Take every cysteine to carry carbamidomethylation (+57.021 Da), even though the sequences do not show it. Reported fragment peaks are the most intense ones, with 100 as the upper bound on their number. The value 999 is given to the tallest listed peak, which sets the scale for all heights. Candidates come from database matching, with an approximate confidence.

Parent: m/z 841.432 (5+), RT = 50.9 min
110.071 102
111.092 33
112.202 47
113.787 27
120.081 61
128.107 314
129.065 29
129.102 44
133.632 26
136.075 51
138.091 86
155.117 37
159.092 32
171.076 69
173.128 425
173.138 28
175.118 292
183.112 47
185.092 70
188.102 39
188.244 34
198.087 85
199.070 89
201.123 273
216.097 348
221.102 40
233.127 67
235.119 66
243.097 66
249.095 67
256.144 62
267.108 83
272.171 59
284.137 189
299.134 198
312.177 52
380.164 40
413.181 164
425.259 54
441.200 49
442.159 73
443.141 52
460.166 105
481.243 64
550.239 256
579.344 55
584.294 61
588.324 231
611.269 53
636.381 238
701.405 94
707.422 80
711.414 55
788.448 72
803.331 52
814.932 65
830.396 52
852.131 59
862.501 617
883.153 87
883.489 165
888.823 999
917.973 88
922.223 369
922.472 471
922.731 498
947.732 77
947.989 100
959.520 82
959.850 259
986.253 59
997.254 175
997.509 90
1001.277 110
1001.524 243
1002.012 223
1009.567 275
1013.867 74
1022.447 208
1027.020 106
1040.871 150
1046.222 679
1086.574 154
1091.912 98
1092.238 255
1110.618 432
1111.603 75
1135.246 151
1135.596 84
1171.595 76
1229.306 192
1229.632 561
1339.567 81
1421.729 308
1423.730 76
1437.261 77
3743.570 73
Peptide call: VTNTTPWEHPYPDLPSRFLHWRQVLSQQSLYLHR via the M+1 peak
Est. probability: 0.70
Close rivals: VTNTTPWEHPYPDLPSRFLHWRQ(+0.98)VLSQQSLYLHR 0.05; VTNTTPWEHPYPDLPSRFLHWRQVLSQ(+0.98)QSLYLHR 0.05; VTNTTPWEHPYPDLPSRFLHWRQVLSQQ(+0.98)SLYLHR 0.05
Measured neutral mass: 4202.124 Da (M+1 peak)
Matched peaks (best match):
175.12: y1 +R
312.18: y2 +H
425.26: y3 +L
588.32: y4 +Y
701.41: y5 +L
788.45: y6 +S
888.82: y21+++
959.52: y23+++ +PD
1013.87: y24+++ +Y
1046.22: y25+++ +P
1091.91: y26+++ +H
1229.31: y29+++ +PWE
201.12: b2 +VT
183.11: b2-H2O
173.13: a2
413.18: int(PWE)
550.24: int(PWEH)
584.29: int(FLHW)
110.07: imm(H)
120.08: imm(F)
136.08: imm(Y)
159.09: imm(W)
959.85: y23+++ isotope
1092.24: y26+++ isotope
1229.63: y29+++ isotope

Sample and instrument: Taxonomy: Homo sapiens. Proteins were digested with trypsin. Precursors were fragmented using HCD.